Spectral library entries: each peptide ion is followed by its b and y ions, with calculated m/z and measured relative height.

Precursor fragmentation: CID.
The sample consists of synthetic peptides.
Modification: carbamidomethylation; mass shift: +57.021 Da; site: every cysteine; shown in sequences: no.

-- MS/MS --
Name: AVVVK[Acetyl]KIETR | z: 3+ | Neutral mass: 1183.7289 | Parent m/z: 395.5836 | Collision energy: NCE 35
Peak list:
1. 171.113=12 <b2>
2. 270.181=4 <b3>
3. 276.167=1 <y2>
4. 369.250=1 <b4>
5. 405.209=1 <y3>
6. 408.751=3 <y6^2>
7. 458.285=17 <y7^2>
8. 507.819=100 <y8^2>

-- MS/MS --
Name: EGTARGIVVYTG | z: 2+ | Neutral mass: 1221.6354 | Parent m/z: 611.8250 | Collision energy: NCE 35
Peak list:
1. 177.087=4 <y2>
2. 286.643=2 <b6^2>
3. 288.119=2 <b3>
4. 340.150=45 <y3>
5. 343.185=1 <b7^2>
6. 359.156=69 <b4>
7. 392.719=4 <b8^2>
8. 432.751=2 <y8^2>
9. 439.219=15 <y4>
10. 442.253=12 <b9^2>
11. 468.269=5 <y9^2>
12. 515.257=19 <b5>
13. 518.793=6 <y10^2>
14. 523.785=53 <b10^2>
15. 538.287=14 <y5>
16. 547.304=14 <y11^2>
17. 572.279=4 <b6>
18. 574.309=69 <b11^2>
19. 651.371=13 <y6>
20. 685.363=16 <b7>
21. 708.393=3 <y7>
22. 784.431=47 <b8>
23. 864.494=2 <y8>
24. 883.500=100 <b9>
25. 935.531=3 <y9>
26. 1046.563=40 <b10>

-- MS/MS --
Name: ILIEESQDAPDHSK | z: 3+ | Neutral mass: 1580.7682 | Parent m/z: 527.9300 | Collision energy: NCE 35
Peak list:
1. 227.175=7 <b2>
2. 327.664=1 <y6^2>
3. 557.244=2 <y10^2>
4. 583.283=3 <y5>
5. 621.765=8 <y11^2>
6. 678.307=100 <y12^2>
7. 734.849=7 <y13^2>

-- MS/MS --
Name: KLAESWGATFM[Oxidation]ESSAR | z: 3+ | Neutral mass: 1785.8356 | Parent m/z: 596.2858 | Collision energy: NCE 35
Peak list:
1. 175.119=3 <y1>
2. 221.637=2 <b4^2>
3. 242.186=3 <b2>
4. 246.156=7 <y2>
5. 275.135=3 <y5^2>
6. 313.223=4 <b3>
7. 333.188=24 <y3>
8. 348.653=22 <y6^2>
9. 358.192=3 <b6^2>
10. 386.703=2 <b7^2>
11. 420.220=49 <y4>
12. 422.222=62 <b8^2>
13. 442.266=15 <b4>
14. 472.745=73 <b9^2>
15. 508.229=10 <y9^2>
16. 529.298=14 <b5>
17. 536.740=56 <y10^2>
18. 546.280=23 <b10^2>
19. 549.263=88 <y5>
20. 619.797=31 <b11^2>
21. 629.780=10 <y11^2>
22. 673.296=13 <y12^2>
23. 684.319=43 <b12^2>
24. 696.298=100 <y6>
25. 715.377=27 <b6>
26. 727.835=26 <b13^2>
27. 737.817=9 <y13^2>
28. 771.351=13 <b14^2>
29. 772.399=21 <b7>
30. 773.336=27 <y14^2>
31. 806.869=3 <b15^2>
32. 829.878=6 <y15^2>
33. 843.436=59 <b8>
34. 944.414=43 <y8>
35. 1072.473=1 <y10>
36. 1091.552=11 <b10>

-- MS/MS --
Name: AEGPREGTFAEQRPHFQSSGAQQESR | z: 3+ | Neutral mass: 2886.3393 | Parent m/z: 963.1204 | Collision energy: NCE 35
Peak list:
1. 715.345=23 <b13^2>
2. 718.348=4 <y6>
3. 729.840=12 <y13^2>
4. 775.369=8 <y7>
5. 807.890=8 <y14^2>
6. 832.400=4 <b15^2>
7. 862.401=23 <y8>
8. 871.919=100 <y15^2>
9. 905.935=8 <b16^2>
10. 936.441=4 <y16^2>
11. 945.442=31 <b9>
12. 949.433=19 <y9>
13. 1016.480=8 <b10>
14. 1045.494=8 <y18^2>
15. 1077.492=12 <y10>
16. 1085.507=8 <b20^2>
17. 1096.017=8 <y19^2>
18. 1121.025=8 <b21^2>
19. 1124.528=31 <y20^2>
20. 1145.522=62 <b11>
21. 1185.055=12 <b22^2>
22. 1189.049=19 <y21^2>
23. 1224.560=12 <y11>
24. 1249.084=8 <b23^2>
25. 1273.581=4 <b12>
26. 1313.605=62 <b24^2>
27. 1357.121=8 <b25^2>
28. 1458.672=31 <y13>

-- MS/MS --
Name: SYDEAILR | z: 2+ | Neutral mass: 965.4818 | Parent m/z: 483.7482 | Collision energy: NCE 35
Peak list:
1. 175.119=20 <y1>
2. 236.666=3 <y4^2>
3. 251.103=32 <b2>
4. 288.203=23 <y2>
5. 358.701=23 <y6^2>
6. 366.130=18 <b3>
7. 401.287=21 <y3>
8. 440.232=7 <y7^2>
9. 472.324=35 <y4>
10. 495.172=7 <b4>
11. 566.209=12 <b5>
12. 601.367=17 <y5>
13. 679.293=11 <b6>
14. 716.394=100 <y6>
15. 792.377=8 <b7>

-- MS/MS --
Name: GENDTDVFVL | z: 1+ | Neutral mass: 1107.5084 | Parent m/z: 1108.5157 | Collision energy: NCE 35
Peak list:
1. 416.141=1 <b4>
2. 517.189=1 <b5>
3. 632.216=5 <b6>
4. 731.284=35 <b7>
5. 878.353=40 <b8>
6. 977.421=100 <b9>

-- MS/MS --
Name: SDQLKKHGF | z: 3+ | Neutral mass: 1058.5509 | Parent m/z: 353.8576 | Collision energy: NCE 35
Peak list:
1. 166.086=7 <y1>
2. 203.066=18 <b2>
3. 223.108=5 <y2>
4. 244.634=2 <y4^2>
5. 286.656=2 <b5^2>
6. 308.682=7 <y5^2>
7. 331.125=6 <b3>
8. 360.167=3 <y3>
9. 365.224=7 <y6^2>
10. 419.233=4 <b7^2>
11. 429.253=51 <y7^2>
12. 444.209=2 <b4>
13. 447.743=26 <b8^2>
14. 486.767=100 <y8^2>
15. 488.262=7 <y4>
16. 700.399=1 <b6>

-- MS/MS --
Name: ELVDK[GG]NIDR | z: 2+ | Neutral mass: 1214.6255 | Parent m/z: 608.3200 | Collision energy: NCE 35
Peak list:
1. 175.119=7 <y1>
2. 243.134=30 <b2>
3. 290.146=34 <y2>
4. 342.202=19 <b3>
5. 380.209=18 <y5^2>
6. 403.230=17 <y3>
7. 437.723=41 <y6^2>
8. 457.229=20 <b4>
9. 487.257=100 <y7^2>
10. 517.273=53 <y4>
11. 543.799=14 <y8^2>
12. 699.367=9 <b5>
13. 759.411=43 <y5>
14. 813.410=2 <b6>
15. 874.438=87 <y6>
16. 926.494=10 <b7>
17. 973.506=42 <y7>
18. 1041.521=14 <b8>

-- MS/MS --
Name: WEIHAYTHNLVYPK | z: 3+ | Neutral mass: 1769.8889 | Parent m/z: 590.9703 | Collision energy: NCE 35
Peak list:
1. 244.166=13 <y2>
2. 316.129=21 <b2>
3. 407.229=11 <y3>
4. 429.213=5 <b3>
5. 435.745=13 <y7^2>
6. 486.269=17 <y8^2>
7. 506.297=19 <y4>
8. 519.743=14 <b8^2>
9. 566.272=6 <b4>
10. 567.801=25 <y9^2>
11. 576.765=26 <b9^2>
12. 603.319=12 <y10^2>
13. 619.381=18 <y5>
14. 633.307=19 <b10^2>
15. 637.309=5 <b5>
16. 671.849=49 <y11^2>
17. 682.841=23 <b11^2>
18. 728.391=100 <y12^2>
19. 733.424=30 <y6>
20. 764.373=21 <b12^2>
21. 792.912=29 <y13^2>
22. 800.373=2 <b6>
23. 812.899=6 <b13^2>
24. 870.483=4 <y7>
25. 901.420=3 <b7>
26. 971.531=2 <y8>
27. 1134.594=2 <y9>
28. 1205.631=3 <y10>

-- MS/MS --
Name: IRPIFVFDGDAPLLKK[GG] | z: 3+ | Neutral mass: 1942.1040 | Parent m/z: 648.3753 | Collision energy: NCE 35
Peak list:
1. 261.156=7 <y1>
2. 270.192=4 <b2>
3. 356.739=39 <y5^2>
4. 363.737=4 <b6^2>
5. 367.245=1 <b3>
6. 389.251=14 <y2>
7. 392.258=11 <y6^2>
8. 437.271=3 <b7^2>
9. 449.771=2 <y7^2>
10. 478.282=5 <y8^2>
11. 480.329=5 <b4>
12. 494.784=5 <b8^2>
13. 502.335=14 <y3>
14. 523.295=4 <b9^2>
15. 535.796=3 <y9^2>
16. 580.809=42 <b10^2>
17. 609.330=6 <y10^2>
18. 615.419=8 <y4>
19. 616.327=65 <b11^2>
20. 627.398=14 <b5>
21. 658.864=1 <y11^2>
22. 664.854=4 <b12^2>
23. 712.472=100 <y5>
24. 721.396=13 <b13^2>
25. 726.466=25 <b6>
26. 732.398=3 <y12^2>
27. 777.938=10 <b14^2>
28. 783.509=10 <y6>
29. 837.467=3 <y14^2>
30. 841.985=10 <b15^2>
31. 873.535=9 <b7>
32. 898.536=6 <y7>
33. 915.517=3 <y15^2>
34. 955.557=6 <y8>
35. 988.561=5 <b8>
36. 1045.583=2 <b9>
37. 1070.584=4 <y9>
38. 1160.610=5 <b10>
39. 1231.647=12 <b11>

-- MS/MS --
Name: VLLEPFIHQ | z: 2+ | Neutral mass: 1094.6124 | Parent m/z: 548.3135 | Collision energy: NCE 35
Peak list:
1. 213.160=29 <b2>
2. 284.135=9 <y2>
3. 321.174=5 <y5^2>
4. 326.244=16 <b3>
5. 385.695=1 <y6^2>
6. 397.219=2 <y3>
7. 442.237=19 <y7^2>
8. 455.286=44 <b4>
9. 475.279=4 <b8^2>
10. 498.779=14 <y8^2>
11. 641.341=100 <y5>
12. 699.408=2 <b6>
13. 770.383=27 <y6>
14. 812.492=8 <b7>
15. 883.467=67 <y7>
16. 949.551=3 <b8>

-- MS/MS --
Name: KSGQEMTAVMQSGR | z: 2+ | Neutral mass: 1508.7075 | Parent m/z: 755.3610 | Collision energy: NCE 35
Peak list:
1. 319.172=15 <y3>
2. 381.676=5 <b7^2>
3. 401.214=10 <b4>
4. 425.216=3 <y8^2>
5. 447.231=26 <y4>
6. 466.729=5 <b9^2>
7. 490.736=23 <y9^2>
8. 530.257=15 <b5>
9. 532.249=5 <b10^2>
10. 555.258=10 <y10^2>
11. 578.271=100 <y5>
12. 596.278=13 <b11^2>
13. 619.287=15 <y11^2>
14. 639.794=8 <b12^2>
15. 647.798=15 <y12^2>
16. 661.297=23 <b6>
17. 668.305=23 <b13^2>
18. 677.340=62 <y6>
19. 691.314=85 <y13^2>
20. 748.377=64 <y7>
21. 762.345=13 <b7>
22. 833.382=26 <b8>
23. 849.425=100 <y8>
24. 932.451=46 <b9>
25. 980.465=100 <y9>
26. 1063.491=26 <b10>
27. 1109.508=67 <y10>
28. 1191.550=13 <b11>
29. 1237.566=18 <y11>
30. 1278.582=5 <b12>
31. 1294.588=46 <y12>
32. 1335.603=8 <b13>
33. 1381.620=90 <y13>

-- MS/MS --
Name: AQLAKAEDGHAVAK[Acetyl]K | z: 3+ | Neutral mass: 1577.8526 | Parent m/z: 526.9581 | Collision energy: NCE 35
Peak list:
1. 194.631=7 <y3^2>
2. 200.103=25 <b2>
3. 244.166=4 <y4^2>
4. 313.187=15 <b3>
5. 317.218=6 <y2>
6. 348.214=8 <y6^2>
7. 356.703=1 <b7^2>
8. 376.724=85 <y7^2>
9. 384.224=7 <b4>
10. 388.255=15 <y3>
11. 414.217=3 <b8^2>
12. 434.238=19 <y8^2>
13. 442.727=2 <b9^2>
14. 487.324=33 <y4>
15. 498.759=4 <y9^2>
16. 511.257=39 <b10^2>
17. 534.278=15 <y10^2>
18. 546.775=21 <b11^2>
19. 558.361=53 <y5>
20. 583.356=3 <b6>
21. 596.309=8 <b12^2>
22. 598.325=35 <y11^2>
23. 631.828=4 <b13^2>
24. 633.844=55 <y12^2>
25. 690.386=100 <y13^2>
26. 695.420=3 <y6>
27. 712.399=7 <b7>
28. 716.881=9 <b14^2>
29. 752.441=8 <y7>
30. 827.426=44 <b8>
31. 867.468=3 <y8>
32. 884.447=7 <b9>
33. 996.511=3 <y9>
34. 1067.548=4 <y10>